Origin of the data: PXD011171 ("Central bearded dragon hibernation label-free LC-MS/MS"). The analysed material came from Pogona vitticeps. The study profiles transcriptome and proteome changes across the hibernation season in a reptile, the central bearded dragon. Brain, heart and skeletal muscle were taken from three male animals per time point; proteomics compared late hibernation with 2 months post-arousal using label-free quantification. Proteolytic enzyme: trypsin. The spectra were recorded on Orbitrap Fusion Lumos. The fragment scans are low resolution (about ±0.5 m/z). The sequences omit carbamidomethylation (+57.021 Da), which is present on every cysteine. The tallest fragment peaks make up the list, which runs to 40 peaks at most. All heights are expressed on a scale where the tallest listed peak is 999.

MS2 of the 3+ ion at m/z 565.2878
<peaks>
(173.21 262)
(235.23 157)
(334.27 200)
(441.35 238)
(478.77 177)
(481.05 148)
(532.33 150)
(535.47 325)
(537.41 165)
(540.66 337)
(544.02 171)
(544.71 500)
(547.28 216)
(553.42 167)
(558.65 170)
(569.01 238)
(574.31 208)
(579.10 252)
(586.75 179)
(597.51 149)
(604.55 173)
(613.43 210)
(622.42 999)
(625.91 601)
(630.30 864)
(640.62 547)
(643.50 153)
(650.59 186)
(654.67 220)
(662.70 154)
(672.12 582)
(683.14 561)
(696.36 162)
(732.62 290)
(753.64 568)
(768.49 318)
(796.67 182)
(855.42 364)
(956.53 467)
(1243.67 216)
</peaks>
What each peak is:
553.42,y4
768.49,y6 +QS
855.42,y7 +S
956.53,y8 +T
478.77,y8++
535.47,y9++ +L
579.10,y10++ +S
1243.67,y11 +S
622.42,y11++
672.12,y12++ +V
753.64,y13++ +Y
613.43,y11-H2O++
334.27,b3-H2O
Peptide matches:
1) TSYVSSLTSQSHQIR - 99%
Mods: none
Chemical formula: C71H116N22O26
Theoretical neutral mass: 1692.8431 Da
Precursor mass error: -0.9 ppm
Explained intensity: 40%
Backbone bonds with an ion: 9 of 14
From protein: Voltage-dependent N-type calcium channel subunit alpha (CACNA1B, A0ABM5F6W3)
Order taken from the database: T1-S2, Q10-S11, H12-R15